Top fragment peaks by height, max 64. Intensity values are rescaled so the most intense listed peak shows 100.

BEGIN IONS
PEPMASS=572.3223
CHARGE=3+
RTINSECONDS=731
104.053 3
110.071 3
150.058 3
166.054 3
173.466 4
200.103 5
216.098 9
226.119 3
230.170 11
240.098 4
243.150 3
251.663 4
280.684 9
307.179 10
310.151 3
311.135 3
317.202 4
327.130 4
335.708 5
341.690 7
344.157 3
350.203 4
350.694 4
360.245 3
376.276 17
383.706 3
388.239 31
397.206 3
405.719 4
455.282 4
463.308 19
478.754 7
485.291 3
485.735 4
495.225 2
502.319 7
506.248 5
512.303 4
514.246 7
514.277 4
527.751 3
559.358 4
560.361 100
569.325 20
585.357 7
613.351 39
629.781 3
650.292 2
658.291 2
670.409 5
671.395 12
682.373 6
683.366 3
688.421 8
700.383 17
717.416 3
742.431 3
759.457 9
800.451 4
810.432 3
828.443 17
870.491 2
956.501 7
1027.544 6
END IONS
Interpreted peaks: internal QA = 200.103; internal QS = 216.098; internal PQ = 226.119; cleaved tag = 230.170; y3^2 = 280.684; b1 = 317.202; y4-18^2 = 335.708; internal QSQ = 344.157; a2 = 360.245; y1 = 376.276; b2 = 388.239; y2 = 463.308; b3 = 485.291; y3 = 560.361; a4 = 585.357; b4 = 613.351; y4-18 = 670.409; y4-17 = 671.395; b5-18 = 682.373; y4 = 688.421; b5 = 700.383; y5-17 = 742.431; y5 = 759.457; a6 = 800.451; b6-18 = 810.432; b6 = 828.443; y6-17 = 870.491; b7 = 956.501; b8 = 1027.544
Shortlist:
#1 (tmt)-SAPQSQQAQPSK(tmt), 0.99
Calculated monoisotopic mass: 1713.9415 Da
Precursor error: +2.1 ppm
Intensity explained: 70%
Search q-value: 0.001
Species: Chaetomium thermophilum
Observed mass: 1713.945 Da
Residues whose order the peaks leave open: none

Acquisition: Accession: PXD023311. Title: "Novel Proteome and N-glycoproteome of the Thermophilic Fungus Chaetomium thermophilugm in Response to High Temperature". Taxon: Thermochaetoides thermophila. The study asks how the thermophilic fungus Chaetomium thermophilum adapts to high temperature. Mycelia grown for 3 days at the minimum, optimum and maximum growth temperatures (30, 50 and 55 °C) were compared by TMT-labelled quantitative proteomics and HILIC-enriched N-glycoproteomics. Conditions of this sample: strain: CGMCC 3.17990; material: mycelium; medium: CCM medium; time: 3 days growth; temperature: 30, 50 and 55 °C mixed in one TMT set; fraction: 4. Protease for the digest: trypsin. The peptide ions were fragmented by HCD; the mass spectrometer was Q Exactive Plus.